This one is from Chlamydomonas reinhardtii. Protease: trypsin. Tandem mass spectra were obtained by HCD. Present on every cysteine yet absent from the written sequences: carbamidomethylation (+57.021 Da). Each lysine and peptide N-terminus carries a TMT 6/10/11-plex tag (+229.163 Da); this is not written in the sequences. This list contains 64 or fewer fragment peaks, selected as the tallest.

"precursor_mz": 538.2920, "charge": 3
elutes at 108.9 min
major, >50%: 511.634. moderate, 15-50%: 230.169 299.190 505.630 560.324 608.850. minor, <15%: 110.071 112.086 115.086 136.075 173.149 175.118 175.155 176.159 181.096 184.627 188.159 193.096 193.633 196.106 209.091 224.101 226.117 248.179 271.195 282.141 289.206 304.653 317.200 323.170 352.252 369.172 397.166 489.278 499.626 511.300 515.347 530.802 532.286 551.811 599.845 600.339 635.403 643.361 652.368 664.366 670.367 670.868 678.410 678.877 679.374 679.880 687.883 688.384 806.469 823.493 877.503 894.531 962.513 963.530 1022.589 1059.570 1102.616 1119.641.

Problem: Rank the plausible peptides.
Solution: {"S(+79.97)PPQAGAYKR": "secure"}

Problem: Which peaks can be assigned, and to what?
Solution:
175.118: y(1)
823.493: y(5)
894.531: y(6)
1022.589: y(7)
1119.641: y(8)
560.324: y(8)^2
608.850: y(9)^2
397.166: b(1)
515.347: y(2)-NH3
678.410: y(3)-NH3
806.469: y(5)-NH3
877.503: y(6)-NH3
1102.616: y(8)-NH3
551.811: y(8)-NH3^2
600.339: y(9)-NH3^2
369.172: a(1)
505.630: p-H3PO4^3
532.286: p-H2O^3
323.170: PPQ internal
112.086: immonium R-NH3
136.075: immonium Y
230.169: whole tag